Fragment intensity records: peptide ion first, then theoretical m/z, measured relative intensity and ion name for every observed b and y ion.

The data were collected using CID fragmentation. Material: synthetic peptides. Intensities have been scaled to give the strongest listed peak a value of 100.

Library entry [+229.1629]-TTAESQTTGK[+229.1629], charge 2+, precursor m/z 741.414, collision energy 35
BEGIN PEAKS
331.218 11% b1;
376.276 8% y1;
432.266 9% b2;
433.297 21% y2;
503.303 18% b3;
534.345 22% y3;
576.309 1% y9++;
632.345 55% b4;
635.393 28% y4;
719.377 100% b5;
763.451 10% y5;
847.436 25% b6;
850.483 57% y6;
948.484 11% b7;
979.526 26% y7;
1049.531 5% b8;
1050.563 25% y8;
1106.553 4% b9;
1151.611 32% y9
END PEAKS

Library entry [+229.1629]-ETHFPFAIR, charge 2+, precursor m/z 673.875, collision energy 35
BEGIN PEAKS
253.658 3% y4++;
288.203 68% y2;
359.213 52% b1;
372.698 14% b4++;
375.719 2% y6++;
421.224 9% b5++;
444.248 3% y7++;
460.260 28% b2;
494.758 4% b6++;
494.772 41% y8++;
506.309 3% y4;
530.277 57% b7++;
586.819 28% b8++;
597.319 72% b3;
603.361 75% y5;
744.388 89% b4;
750.430 43% y6;
841.441 1% b5;
887.489 49% y7;
988.536 99% y8;
1059.546 100% b7;
1172.630 57% b8
END PEAKS

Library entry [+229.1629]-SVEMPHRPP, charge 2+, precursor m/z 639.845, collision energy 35
BEGIN PEAKS
213.123 4% y2;
317.202 9% b1;
369.224 2% y3;
416.271 5% b2;
455.736 4% b6++;
481.747 2% y8++;
506.283 4% y4;
533.787 100% b7++;
545.313 33% b3;
582.313 15% b8++;
603.336 18% y5;
676.354 18% b4;
734.377 19% y6;
773.406 4% b5;
863.419 5% y7;
910.465 7% b6;
962.488 5% y8;
1066.567 8% b7
END PEAKS

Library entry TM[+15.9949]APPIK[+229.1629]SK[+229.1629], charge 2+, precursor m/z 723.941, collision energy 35
BEGIN PEAKS
320.127 1% b3;
376.276 6% y1;
463.308 6% y2;
467.328 1% y4++;
515.855 2% y5++;
536.307 4% b8++;
564.381 100% y6++;
599.900 30% y7++;
627.317 3% b6;
673.418 3% y8++;
820.566 6% y3;
984.575 2% b7;
1030.703 5% y5;
1071.607 2% b8;
1127.755 8% y6;
1198.792 2% y7
END PEAKS

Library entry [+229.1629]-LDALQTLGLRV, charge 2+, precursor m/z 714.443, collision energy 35
BEGIN PEAKS
329.716 8% y6++;
343.254 8% b1;
393.745 28% y7++;
450.287 48% y8++;
485.806 24% y9++;
557.377 44% y5;
642.402 100% b4;
658.425 16% y6;
786.483 8% y7;
871.509 24% b6;
899.567 16% y8;
970.604 4% y9;
1041.614 4% b8
END PEAKS

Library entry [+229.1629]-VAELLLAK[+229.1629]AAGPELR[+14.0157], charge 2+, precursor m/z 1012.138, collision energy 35
BEGIN PEAKS
302.219 20% y2;
329.239 17% b1;
400.276 19% b2;
431.261 2% y3;
528.314 18% y4;
529.318 69% b3;
542.837 5% y8++;
578.356 6% y9++;
585.336 45% y5;
634.898 10% y10++;
642.402 76% b4;
648.936 11% b8++;
656.373 40% y6;
684.455 15% b9++;
691.440 7% y11++;
719.974 29% b10++;
727.410 71% y7;
747.982 27% y12++;
748.484 39% b11++;
755.486 100% b5;
797.011 4% b12++;
812.503 9% y13++;
848.022 22% y14++;
861.532 24% b13++;
868.570 73% b6;
918.074 32% b14++;
939.608 51% b7;
1084.668 62% y8;
1155.705 95% y9;
1268.789 88% y10;
1296.865 66% b8;
1367.903 58% b9;
1381.873 47% y11;
1438.940 68% b10;
1494.957 31% y12;
1495.961 52% b11;
1593.014 2% b12;
1624.000 14% y13;
1695.037 34% y14;
1722.057 44% b13;
1835.141 19% b14
END PEAKS

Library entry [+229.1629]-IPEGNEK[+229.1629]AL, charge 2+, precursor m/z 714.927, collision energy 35
BEGIN PEAKS
343.254 29% b1;
543.803 9% y8++;
560.397 6% y3;
569.350 5% b3;
613.861 6% b7++;
649.379 11% b8++;
689.440 1% y4;
803.482 1% y5;
860.504 12% y6;
869.457 4% b6;
989.547 1% y7;
1086.599 100% y8
END PEAKS

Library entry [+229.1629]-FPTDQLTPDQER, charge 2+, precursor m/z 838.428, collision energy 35
BEGIN PEAKS
377.239 37% b1;
432.220 44% y3;
474.291 1% b2;
547.247 1% y4;
575.339 2% b3;
644.300 20% y5;
690.366 100% b4;
745.348 9% y6;
818.425 7% b5;
858.432 4% y7;
931.509 10% b6;
986.490 61% y8;
1032.556 24% b7;
1101.517 3% y9;
1202.565 3% y10;
1244.636 35% b9;
1299.618 70% y11;
1501.737 8% b11
END PEAKS

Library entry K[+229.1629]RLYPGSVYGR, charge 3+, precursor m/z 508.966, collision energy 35
BEGIN PEAKS
175.119 25% y1;
198.106 1% y3++;
232.140 3% y2;
247.640 2% y4++;
257.687 21% b2++;
291.156 3% y5++;
314.229 5% b3++;
319.666 1% y6++;
368.193 26% y7++;
395.204 11% y3;
395.760 23% b4++;
444.287 10% b5++;
449.725 22% y8++;
472.798 35% b6++;
494.272 42% y4;
514.366 2% b2;
516.314 19% b7++;
565.848 71% b8++;
581.304 15% y5;
584.317 4% y10++;
627.450 5% b3;
638.326 29% y6;
647.379 59% b9++;
675.890 100% b10++;
735.378 89% y7;
790.514 2% b4;
898.442 9% y8;
1011.526 11% y9;
1031.620 2% b7;
1130.688 3% b8
END PEAKS

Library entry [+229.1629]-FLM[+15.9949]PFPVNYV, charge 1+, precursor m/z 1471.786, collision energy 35
BEGIN PEAKS
490.323 22% b2;
591.314 23% y5;
637.358 53% b3;
734.411 4% b4;
738.382 3% y6;
835.435 51% y7;
881.479 100% b5;
978.532 4% b6;
982.470 11% y8;
1077.600 57% b7;
1095.554 7% y9;
1191.643 48% b8;
1354.707 72% b9
END PEAKS

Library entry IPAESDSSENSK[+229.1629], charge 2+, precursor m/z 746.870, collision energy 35
BEGIN PEAKS
282.181 2% b3;
376.276 17% y1;
411.224 6% b4;
463.308 12% y2;
498.256 4% b5;
541.762 3% y8++;
577.351 22% y3;
606.283 1% y9++;
613.283 14% b6;
641.802 7% y10++;
690.328 100% y11++;
700.315 6% b7;
706.393 21% y4;
793.425 16% y5;
880.457 23% y6;
916.389 6% b9;
995.484 22% y7;
1030.432 3% b10;
1082.516 32% y8;
1117.464 9% b11;
1211.559 9% y9;
1282.596 8% y10
END PEAKS

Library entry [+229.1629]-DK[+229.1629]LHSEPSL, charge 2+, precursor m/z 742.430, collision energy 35
BEGIN PEAKS
316.187 6% y3;
345.197 7% b1;
476.803 17% b4++;
520.319 14% b5++;
570.335 4% y8++;
584.840 100% b6++;
633.366 10% b7++;
669.320 4% y6;
676.882 12% b8++;
702.455 5% b2;
782.404 1% y7;
815.539 7% b3;
952.598 5% b4;
1039.630 3% b5;
1139.662 8% y8;
1168.673 11% b6
END PEAKS

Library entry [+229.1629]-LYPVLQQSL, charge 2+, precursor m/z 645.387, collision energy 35
BEGIN PEAKS
219.134 9% y2;
343.254 12% b1;
347.193 29% y3;
475.251 41% y4;
506.318 94% b2;
588.335 71% y5;
603.370 3% b3;
702.439 82% b4;
784.456 79% y7;
815.523 100% b5;
943.581 88% b6;
947.520 12% y8;
1071.640 24% b7
END PEAKS

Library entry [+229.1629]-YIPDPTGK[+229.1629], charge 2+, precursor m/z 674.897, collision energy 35
BEGIN PEAKS
376.276 2% y1;
393.234 27% b1;
433.297 3% y2;
478.784 11% y7++;
506.318 40% b2;
534.345 1% y3;
631.398 100% y4;
718.397 73% b4;
746.425 2% y5;
843.477 45% y6;
956.561 7% y7
END PEAKS